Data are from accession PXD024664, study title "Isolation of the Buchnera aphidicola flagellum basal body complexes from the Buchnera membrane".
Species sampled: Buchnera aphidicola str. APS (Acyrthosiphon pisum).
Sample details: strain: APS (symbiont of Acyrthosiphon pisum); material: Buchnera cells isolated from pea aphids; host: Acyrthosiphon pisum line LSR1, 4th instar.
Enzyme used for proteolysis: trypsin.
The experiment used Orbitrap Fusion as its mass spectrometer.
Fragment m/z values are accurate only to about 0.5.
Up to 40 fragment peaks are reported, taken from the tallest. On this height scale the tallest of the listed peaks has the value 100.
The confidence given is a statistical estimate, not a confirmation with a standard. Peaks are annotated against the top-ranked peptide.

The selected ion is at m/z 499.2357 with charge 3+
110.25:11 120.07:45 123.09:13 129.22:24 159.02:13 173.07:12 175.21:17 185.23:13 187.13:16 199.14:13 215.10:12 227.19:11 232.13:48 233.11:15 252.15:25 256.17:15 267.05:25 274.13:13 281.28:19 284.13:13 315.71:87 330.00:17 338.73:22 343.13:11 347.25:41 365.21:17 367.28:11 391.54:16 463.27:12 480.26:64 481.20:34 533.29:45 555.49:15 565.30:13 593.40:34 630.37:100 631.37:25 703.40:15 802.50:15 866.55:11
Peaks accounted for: 175.21 = y1 | 232.13 = y2 | 347.25 = y3 | 533.29 = y4 | 630.37 = y5 | 315.71 = y5^2+ | 802.50 = y7 | 252.15 = b2 | 365.21 = b3 | 480.26 = b4 | 593.40 = b5 | 866.55 = b8 | 463.27 = b4-NH3 | 338.73 = b6-H2O^2+ | 367.28 = b7-H2O^2+ | 159.02 = imm(W) | 631.37 = y5 iso1
Candidate sequences: {"HNLDLTGDPWDGR": "confident"}
Molecular formula: C64H94N20O22 | Matched intensity: 60% | Bonds covered: 10 of 12 | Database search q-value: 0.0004 | Source protein: Cytochrome bo(3) ubiquinol oxidase subunit 1 (cyoB, P57543) | Location: 525-537